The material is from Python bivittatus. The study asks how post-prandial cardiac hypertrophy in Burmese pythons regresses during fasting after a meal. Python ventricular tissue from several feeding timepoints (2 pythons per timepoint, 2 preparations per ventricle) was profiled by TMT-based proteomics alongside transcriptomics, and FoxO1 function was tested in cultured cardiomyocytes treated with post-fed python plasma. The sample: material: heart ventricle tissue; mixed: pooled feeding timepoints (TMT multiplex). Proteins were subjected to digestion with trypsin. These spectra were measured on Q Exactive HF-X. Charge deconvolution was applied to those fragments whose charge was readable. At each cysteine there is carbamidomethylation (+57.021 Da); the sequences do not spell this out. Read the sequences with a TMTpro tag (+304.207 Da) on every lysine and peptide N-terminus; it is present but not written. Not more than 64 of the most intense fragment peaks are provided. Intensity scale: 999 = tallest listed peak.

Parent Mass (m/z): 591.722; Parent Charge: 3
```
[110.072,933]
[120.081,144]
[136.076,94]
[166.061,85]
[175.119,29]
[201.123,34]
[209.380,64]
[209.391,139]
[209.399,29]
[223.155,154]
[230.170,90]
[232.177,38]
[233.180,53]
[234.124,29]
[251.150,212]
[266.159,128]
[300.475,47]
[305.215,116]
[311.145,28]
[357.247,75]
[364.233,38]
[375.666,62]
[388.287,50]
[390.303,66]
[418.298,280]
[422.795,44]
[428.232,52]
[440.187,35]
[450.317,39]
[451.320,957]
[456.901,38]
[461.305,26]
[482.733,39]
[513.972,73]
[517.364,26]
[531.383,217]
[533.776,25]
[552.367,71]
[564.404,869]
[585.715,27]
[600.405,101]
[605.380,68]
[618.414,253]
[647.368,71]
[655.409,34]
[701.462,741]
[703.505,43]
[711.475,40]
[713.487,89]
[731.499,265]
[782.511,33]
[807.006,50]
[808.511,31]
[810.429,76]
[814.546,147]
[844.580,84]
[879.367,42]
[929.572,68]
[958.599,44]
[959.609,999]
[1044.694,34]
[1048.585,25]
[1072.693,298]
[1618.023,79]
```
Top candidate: ILSLLDIHLK
Confidence in the match: 0.99
Molecular formula: C71[13C]14H147N15[15N]4O20
Organism: Python bivittatus
Assignments: 959.609 b6, 451.320 y1, 110.072 imm H, 564.404 y2, 701.462 y3, 1072.693 b7, 418.298 b1, 731.499 b4, 618.414 b3, 531.383 b2, 251.150 internal-IH, 223.155 internal-IH-CO, 814.546 y4, 305.215 intact tag, 600.405 b3-H2O, 713.487 b4-H2O, 844.580 b5, 605.380 b8++, 929.572 y5, 390.303 a1, 703.505 a4, 364.233 internal-IHL, 1044.694 a7, 201.123 internal-LS, 585.715 precursor-H2O+++